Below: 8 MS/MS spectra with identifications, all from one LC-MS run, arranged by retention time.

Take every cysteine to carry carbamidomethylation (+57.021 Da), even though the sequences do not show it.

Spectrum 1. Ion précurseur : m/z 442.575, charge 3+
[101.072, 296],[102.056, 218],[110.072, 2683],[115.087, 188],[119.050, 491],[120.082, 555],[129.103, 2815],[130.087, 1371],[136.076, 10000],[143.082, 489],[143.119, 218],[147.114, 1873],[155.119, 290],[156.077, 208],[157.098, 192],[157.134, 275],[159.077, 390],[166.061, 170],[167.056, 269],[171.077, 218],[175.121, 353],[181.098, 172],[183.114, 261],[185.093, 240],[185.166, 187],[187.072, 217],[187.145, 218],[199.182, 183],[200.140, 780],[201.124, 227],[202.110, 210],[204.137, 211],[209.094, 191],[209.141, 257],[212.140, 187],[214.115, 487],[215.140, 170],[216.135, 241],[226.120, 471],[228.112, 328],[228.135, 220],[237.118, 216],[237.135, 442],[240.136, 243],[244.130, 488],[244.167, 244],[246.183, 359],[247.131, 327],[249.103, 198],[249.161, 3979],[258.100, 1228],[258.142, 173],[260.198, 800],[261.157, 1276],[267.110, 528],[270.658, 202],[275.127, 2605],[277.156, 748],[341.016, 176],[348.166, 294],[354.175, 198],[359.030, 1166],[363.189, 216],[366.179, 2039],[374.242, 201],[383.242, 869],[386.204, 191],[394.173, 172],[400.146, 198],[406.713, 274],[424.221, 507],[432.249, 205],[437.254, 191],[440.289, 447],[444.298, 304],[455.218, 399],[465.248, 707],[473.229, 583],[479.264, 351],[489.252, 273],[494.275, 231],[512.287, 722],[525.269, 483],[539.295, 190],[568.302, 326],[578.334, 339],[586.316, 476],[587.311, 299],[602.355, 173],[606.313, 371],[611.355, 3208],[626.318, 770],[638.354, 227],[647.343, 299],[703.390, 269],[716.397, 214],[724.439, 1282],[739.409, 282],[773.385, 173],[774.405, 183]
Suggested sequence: HHPTIITTYNK via the M+1 peak
Certainty: confident
Alternative assignments: none
Elemental formula: C60H93N17O17
Backbone bonds with an ion: 8 of 10
Measured neutral mass: 1324.703 Da (M+1 peak)
Peaks accounted for: 147.114 (y1), 261.157 (y2), 424.221 (y3), 525.269 (y4), 626.318 (y5), 739.409 (y6), 275.127 (b2), 473.229 (b4), 237.118 (b4 2+), 586.316 (b5), 129.103 (y1-H2O), 130.087 (y1-NH3), 244.130 (y2-NH3), 455.218 (b4-H2O), 228.112 (b4-H2O 2+), 568.302 (b5-H2O), 247.131 (a2), 110.072 (imm. H), 136.076 (imm. Y)

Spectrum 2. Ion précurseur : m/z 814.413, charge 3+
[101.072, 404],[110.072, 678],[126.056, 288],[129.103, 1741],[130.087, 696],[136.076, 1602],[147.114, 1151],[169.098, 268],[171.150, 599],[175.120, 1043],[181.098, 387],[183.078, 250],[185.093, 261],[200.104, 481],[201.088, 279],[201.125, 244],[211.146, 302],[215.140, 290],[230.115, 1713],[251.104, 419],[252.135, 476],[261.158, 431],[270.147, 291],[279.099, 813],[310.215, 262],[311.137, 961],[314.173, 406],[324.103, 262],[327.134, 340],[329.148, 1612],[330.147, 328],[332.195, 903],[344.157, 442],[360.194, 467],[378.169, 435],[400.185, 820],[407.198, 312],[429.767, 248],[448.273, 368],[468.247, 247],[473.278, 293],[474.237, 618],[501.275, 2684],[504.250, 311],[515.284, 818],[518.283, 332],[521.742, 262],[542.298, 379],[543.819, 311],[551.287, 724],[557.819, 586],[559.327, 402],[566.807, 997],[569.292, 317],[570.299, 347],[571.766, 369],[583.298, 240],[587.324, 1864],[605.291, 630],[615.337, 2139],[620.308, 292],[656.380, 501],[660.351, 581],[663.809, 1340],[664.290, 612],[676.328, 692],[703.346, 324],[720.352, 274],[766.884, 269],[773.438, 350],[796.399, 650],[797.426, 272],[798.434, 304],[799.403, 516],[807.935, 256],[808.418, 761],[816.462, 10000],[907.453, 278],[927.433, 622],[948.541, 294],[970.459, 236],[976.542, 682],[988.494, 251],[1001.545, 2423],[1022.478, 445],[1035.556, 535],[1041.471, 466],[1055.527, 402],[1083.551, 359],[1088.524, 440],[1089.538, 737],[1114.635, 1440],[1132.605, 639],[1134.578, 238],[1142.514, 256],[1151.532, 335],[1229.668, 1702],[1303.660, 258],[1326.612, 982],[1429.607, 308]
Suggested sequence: KYRPDIIDLPSTNGGHATGDGQK via the M+1 peak
Certainty: confident
Alternative assignments: none
Elemental formula: C104H166N32O36
Backbone bonds with an ion: 15 of 22
Measured neutral mass: 2440.217 Da (M+1 peak)
Peaks accounted for: 147.114 (y1), 332.195 (y3), 504.250 (y5), 605.291 (y6), 676.328 (y7), 407.198 (y8 2+), 927.433 (y10), 1041.471 (y11), 1142.514 (y12), 571.766 (y12 2+), 1326.612 (y14), 663.809 (y14 2+), 720.352 (y15 2+), 448.273 (b3), 660.351 (b5), 773.438 (b6), 1001.545 (b8), 501.275 (b8 2+), 1114.635 (b9), 557.819 (b9 2+), 1083.551 (b21 2+), 129.103 (y1-H2O), 130.087 (y1-NH3), 808.418 (precursor-NH3 3+), 230.115 (int. ATG), 400.185 (int. PSTN), 101.072 (imm. Q), 110.072 (imm. H), 136.076 (imm. Y)

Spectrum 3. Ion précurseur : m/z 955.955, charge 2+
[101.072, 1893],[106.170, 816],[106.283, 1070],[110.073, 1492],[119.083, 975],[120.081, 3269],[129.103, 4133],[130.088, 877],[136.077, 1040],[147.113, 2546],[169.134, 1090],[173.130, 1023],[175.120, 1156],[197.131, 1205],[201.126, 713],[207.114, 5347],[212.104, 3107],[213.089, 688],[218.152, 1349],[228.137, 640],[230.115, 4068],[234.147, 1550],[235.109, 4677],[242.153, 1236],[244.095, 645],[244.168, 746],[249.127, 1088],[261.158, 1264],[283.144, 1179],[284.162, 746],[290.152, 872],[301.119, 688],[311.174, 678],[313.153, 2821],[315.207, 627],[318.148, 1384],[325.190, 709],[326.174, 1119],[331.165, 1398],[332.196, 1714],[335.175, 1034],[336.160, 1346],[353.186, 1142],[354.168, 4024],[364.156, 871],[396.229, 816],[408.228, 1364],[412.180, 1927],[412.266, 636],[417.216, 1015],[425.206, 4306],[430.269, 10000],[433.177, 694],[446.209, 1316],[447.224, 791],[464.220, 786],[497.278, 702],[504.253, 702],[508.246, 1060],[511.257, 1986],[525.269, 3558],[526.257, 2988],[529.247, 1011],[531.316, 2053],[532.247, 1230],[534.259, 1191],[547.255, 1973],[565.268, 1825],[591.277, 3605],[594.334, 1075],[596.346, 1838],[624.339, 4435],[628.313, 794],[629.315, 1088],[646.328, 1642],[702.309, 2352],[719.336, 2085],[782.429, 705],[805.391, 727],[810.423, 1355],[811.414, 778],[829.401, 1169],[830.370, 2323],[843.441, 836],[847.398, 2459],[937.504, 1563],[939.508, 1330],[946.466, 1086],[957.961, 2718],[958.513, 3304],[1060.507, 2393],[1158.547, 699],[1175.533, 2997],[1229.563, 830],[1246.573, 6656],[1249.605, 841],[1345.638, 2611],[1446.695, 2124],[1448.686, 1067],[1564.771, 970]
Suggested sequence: SFTQTVADNVQQGSDNAK via the M+1 peak
Certainty: confident
Alternative assignments: none
Elemental formula: C78H124N24O32
Backbone bonds with an ion: 16 of 17
Measured neutral mass: 1909.895 Da (M+1 peak)
Peaks accounted for: 147.113 (y1), 218.152 (y2), 332.196 (y3), 447.224 (y4), 534.259 (y5), 591.277 (y6), 719.336 (y7), 847.398 (y8), 946.466 (y9), 1060.507 (y10), 1175.533 (y11), 1246.573 (y12), 1345.638 (y13), 1446.695 (y14), 235.109 (b2), 336.160 (b3), 464.220 (b4), 565.268 (b5), 129.103 (y1-H2O), 130.088 (y1-NH3), 201.126 (y2-NH3), 702.309 (y7-NH3), 830.370 (y8-NH3), 1229.563 (y12-NH3), 829.401 (y16-H2O 2+), 318.148 (b3-H2O), 446.209 (b4-H2O), 547.255 (b5-H2O), 646.328 (b6-H2O), 207.114 (a2), 301.119 (int. ADN), 313.153 (int. TQT-H2O), 331.165 (int. TQT), 101.072 (imm. Q), 120.081 (imm. F)

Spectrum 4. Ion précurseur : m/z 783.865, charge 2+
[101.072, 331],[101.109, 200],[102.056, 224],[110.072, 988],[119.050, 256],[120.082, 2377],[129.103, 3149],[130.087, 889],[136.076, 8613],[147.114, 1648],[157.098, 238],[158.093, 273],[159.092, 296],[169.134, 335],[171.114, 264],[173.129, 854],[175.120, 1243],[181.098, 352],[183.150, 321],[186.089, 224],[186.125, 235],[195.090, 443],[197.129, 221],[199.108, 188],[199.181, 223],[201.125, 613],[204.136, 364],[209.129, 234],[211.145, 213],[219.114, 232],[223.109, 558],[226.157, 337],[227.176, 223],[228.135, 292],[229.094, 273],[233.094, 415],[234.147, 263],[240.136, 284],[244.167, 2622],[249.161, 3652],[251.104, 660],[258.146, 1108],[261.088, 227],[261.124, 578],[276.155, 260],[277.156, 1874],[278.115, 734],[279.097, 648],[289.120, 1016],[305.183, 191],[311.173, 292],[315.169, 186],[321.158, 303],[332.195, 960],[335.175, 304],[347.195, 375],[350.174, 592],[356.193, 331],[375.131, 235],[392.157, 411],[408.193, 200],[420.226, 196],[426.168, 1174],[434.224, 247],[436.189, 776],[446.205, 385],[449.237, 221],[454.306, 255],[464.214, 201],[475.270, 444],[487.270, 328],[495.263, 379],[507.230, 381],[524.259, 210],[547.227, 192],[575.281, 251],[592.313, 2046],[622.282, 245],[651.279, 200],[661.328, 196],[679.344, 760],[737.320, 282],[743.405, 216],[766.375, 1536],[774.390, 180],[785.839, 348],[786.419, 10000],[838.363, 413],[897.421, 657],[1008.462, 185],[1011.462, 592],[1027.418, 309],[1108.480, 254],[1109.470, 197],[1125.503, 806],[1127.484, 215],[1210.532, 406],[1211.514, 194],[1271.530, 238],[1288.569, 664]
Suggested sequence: YLYNNMSSPYGQK via the M+2 peak
Certainty: confident
Alternative assignments: none
Elemental formula: C70H101N17O22S
Backbone bonds with an ion: 10 of 12
Measured neutral mass: 1565.715 Da (M+2 peak)
Peaks accounted for: 147.114 (y1), 332.195 (y3), 495.263 (y4), 592.313 (y5), 679.344 (y6), 766.375 (y7), 897.421 (y8), 1011.462 (y9), 1125.503 (y10), 1288.569 (y11), 277.156 (b2), 129.103 (y1-H2O), 130.087 (y1-NH3), 258.146 (y2-NH3), 315.169 (y3-NH3), 575.281 (y5-NH3), 661.328 (y6-H2O), 1108.480 (y10-NH3), 651.279 (b5-NH3), 249.161 (a2), 392.157 (int. YNN), 446.205 (int. PYGQ), 101.072 (imm. Q), 101.109 (imm. K), 136.076 (imm. Y)

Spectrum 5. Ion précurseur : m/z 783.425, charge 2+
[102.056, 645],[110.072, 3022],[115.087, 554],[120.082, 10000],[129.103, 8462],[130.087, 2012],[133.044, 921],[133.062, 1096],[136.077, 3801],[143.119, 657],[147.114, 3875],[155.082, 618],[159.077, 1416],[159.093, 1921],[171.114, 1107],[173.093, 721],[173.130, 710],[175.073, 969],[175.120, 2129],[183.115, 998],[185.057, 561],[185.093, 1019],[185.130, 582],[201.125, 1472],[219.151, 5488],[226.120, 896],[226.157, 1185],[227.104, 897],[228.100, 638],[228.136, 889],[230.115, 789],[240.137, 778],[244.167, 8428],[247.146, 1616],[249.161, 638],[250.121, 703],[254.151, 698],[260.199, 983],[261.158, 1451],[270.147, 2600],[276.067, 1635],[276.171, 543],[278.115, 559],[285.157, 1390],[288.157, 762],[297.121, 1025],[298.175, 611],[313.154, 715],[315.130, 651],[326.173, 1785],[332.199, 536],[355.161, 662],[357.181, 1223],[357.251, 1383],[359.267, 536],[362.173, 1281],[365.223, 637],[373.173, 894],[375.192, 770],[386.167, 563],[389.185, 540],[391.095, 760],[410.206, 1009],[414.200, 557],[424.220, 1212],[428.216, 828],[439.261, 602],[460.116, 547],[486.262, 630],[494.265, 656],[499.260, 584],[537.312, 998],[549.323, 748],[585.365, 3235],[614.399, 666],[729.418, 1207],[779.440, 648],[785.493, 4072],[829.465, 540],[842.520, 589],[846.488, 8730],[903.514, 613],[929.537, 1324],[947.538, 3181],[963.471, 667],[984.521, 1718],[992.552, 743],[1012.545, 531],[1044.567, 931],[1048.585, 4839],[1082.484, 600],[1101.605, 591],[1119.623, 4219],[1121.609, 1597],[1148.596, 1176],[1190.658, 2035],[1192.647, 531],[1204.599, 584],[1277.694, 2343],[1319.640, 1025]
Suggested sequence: SSISAATTPSIFQVR via the M+1 peak
Certainty: confident
Alternative assignments: none
Elemental formula: C68H113N19O23
Backbone bonds with an ion: 9 of 14
Measured neutral mass: 1564.835 Da (M+1 peak)
Peaks accounted for: 175.120 (y1), 549.323 (y4), 846.488 (y7), 947.538 (y8), 1048.585 (y9), 1119.623 (y10), 1190.658 (y11), 1277.694 (y12), 175.073 (b2), 288.157 (b3), 375.192 (b4), 829.465 (y7-NH3), 1101.605 (y10-H2O), 270.147 (b3-H2O), 357.181 (b4-H2O), 428.216 (b5-H2O), 499.260 (b6-H2O), 230.115 (int. SAA), 120.082 (imm. F)

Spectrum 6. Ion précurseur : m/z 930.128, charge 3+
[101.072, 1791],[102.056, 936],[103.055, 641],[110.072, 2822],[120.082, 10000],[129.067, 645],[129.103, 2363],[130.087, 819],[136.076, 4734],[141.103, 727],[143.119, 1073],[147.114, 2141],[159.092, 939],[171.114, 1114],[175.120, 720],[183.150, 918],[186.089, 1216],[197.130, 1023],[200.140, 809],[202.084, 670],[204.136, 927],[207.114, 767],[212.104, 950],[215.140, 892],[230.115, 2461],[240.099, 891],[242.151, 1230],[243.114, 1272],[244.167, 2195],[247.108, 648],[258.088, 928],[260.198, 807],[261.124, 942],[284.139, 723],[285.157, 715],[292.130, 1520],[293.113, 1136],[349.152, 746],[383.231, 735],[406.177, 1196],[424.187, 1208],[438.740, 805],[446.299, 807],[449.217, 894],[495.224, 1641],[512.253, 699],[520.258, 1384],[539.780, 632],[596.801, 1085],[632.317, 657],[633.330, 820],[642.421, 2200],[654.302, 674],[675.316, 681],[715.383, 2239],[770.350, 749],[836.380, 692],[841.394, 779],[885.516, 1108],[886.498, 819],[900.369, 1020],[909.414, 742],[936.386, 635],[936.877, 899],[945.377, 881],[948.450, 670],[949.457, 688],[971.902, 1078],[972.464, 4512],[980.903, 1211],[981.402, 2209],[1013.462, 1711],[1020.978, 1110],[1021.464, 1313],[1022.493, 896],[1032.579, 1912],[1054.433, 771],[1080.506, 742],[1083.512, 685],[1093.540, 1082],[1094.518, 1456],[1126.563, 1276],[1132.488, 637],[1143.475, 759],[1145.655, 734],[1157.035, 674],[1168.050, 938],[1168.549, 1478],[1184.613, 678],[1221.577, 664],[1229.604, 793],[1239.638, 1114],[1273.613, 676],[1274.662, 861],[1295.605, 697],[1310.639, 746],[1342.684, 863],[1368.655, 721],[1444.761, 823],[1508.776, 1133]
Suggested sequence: YANANTYSEEIQQELFNEPVSVIK via the M+2 peak
Certainty: probable
Alternative assignments: none
Elemental formula: C124H188N30O43
Backbone bonds with an ion: 9 of 23
Measured neutral mass: 2787.362 Da (M+2 peak)
Peaks accounted for: 147.114 (y1), 260.198 (y2), 446.299 (y4), 642.421 (y6), 885.516 (y8), 1032.579 (y9), 1145.655 (y10), 349.152 (b3), 1143.475 (b10), 129.103 (y1-H2O), 130.087 (y1-NH3), 215.140 (y4-NH3 2+), 207.114 (a2), 383.231 (int. PVSV), 101.072 (imm. Q), 102.056 (imm. E), 120.082 (imm. F), 136.076 (imm. Y)

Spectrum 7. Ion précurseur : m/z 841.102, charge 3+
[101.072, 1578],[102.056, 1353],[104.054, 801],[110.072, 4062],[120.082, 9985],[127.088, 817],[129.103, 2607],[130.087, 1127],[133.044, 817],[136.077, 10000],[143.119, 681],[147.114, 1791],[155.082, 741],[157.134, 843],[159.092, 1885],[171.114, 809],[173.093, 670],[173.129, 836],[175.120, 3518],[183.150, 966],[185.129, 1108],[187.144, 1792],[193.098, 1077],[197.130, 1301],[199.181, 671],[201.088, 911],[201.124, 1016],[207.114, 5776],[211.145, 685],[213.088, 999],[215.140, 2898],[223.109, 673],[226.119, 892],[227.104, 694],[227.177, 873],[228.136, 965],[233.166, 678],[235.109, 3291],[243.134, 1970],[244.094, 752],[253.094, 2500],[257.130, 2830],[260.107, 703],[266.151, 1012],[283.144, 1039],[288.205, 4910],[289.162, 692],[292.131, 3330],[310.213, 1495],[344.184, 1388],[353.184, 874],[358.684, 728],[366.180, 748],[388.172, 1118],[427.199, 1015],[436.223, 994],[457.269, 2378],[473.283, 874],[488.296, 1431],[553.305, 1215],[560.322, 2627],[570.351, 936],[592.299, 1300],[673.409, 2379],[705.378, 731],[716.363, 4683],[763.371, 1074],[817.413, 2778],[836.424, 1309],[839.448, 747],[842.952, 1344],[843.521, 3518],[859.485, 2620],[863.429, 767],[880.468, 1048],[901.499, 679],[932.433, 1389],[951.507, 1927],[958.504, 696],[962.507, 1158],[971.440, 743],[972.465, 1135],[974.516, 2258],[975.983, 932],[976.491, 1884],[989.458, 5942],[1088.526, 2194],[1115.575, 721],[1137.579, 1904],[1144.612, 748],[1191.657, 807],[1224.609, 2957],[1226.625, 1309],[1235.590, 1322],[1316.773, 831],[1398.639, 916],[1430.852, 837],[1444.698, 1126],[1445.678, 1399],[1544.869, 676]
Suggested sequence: ITLELPPASTVYFVGDTPESDIR via the M+1 peak
Certainty: confident
Alternative assignments: none
Elemental formula: C114H178N26O38
Backbone bonds with an ion: 12 of 22
Measured neutral mass: 2520.284 Da (M+1 peak)
Peaks accounted for: 175.120 (y1), 288.205 (y2), 716.363 (y6), 358.684 (y6 2+), 817.413 (y7), 932.433 (y8), 989.458 (y9), 1088.526 (y10), 1235.590 (y11), 1398.639 (y12), 975.983 (y18 2+), 215.140 (b2), 457.269 (b4), 570.351 (b5), 971.440 (y9-H2O), 197.130 (b2-H2O), 310.213 (b3-H2O), 187.144 (a2), 266.151 (int. PPA), 344.184 (int. TLE), 353.184 (int. PPAS), 553.305 (int. PPASTV), 102.056 (imm. E), 120.082 (imm. F), 136.077 (imm. Y), 976.491 (y18 2+ 13C)

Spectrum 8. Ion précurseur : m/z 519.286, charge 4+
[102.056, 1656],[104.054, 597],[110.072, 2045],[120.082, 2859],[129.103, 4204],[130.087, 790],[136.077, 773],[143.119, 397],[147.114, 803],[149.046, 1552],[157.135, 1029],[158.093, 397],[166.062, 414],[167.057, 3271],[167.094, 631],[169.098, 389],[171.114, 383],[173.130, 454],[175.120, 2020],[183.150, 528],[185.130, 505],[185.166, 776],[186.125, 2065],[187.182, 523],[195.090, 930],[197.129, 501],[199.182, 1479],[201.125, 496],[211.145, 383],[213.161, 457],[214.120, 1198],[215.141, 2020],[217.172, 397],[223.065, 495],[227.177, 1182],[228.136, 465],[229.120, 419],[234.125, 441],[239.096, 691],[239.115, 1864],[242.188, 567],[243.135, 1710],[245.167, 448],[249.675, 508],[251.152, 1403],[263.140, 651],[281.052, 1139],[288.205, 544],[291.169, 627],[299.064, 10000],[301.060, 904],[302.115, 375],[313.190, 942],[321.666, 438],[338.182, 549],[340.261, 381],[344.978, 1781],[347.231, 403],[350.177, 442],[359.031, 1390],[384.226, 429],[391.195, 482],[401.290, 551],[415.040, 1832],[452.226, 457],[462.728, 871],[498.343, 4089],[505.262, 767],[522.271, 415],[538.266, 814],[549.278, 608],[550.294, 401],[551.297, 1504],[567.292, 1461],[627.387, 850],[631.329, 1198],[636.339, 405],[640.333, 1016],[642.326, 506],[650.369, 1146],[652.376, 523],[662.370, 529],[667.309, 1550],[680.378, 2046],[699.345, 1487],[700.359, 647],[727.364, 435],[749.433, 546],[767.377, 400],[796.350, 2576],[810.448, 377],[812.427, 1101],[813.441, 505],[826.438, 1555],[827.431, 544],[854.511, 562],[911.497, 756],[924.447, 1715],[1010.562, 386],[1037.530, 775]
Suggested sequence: LHTTNLIELLKEEFSER via the M+2 peak
Certainty: confident
Alternative assignments: none
Elemental formula: C92H150N24O30
Backbone bonds with an ion: 12 of 16
Measured neutral mass: 2073.115 Da (M+2 peak)
Peaks accounted for: 175.120 (y1), 391.195 (y3), 538.266 (y4), 667.309 (y5), 796.350 (y6), 924.447 (y7), 462.728 (y7 2+), 1037.530 (y8), 640.333 (y10 2+), 810.448 (y13 2+), 911.497 (y15 2+), 251.152 (b2), 567.292 (b5), 680.378 (b6), 158.093 (y1-NH3), 631.329 (y10-H2O 2+), 549.278 (b5-H2O), 662.370 (b6-H2O), 102.056 (imm. E), 110.072 (imm. H), 120.082 (imm. F)

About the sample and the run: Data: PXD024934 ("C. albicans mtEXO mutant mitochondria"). Species of origin: Candida albicans. Conditions of this sample: material: isolated mitochondria; extract: FASP trypsin digest. For digestion, trypsin was used. How were the spectra acquired? On LTQ Orbitrap Elite, using HCD.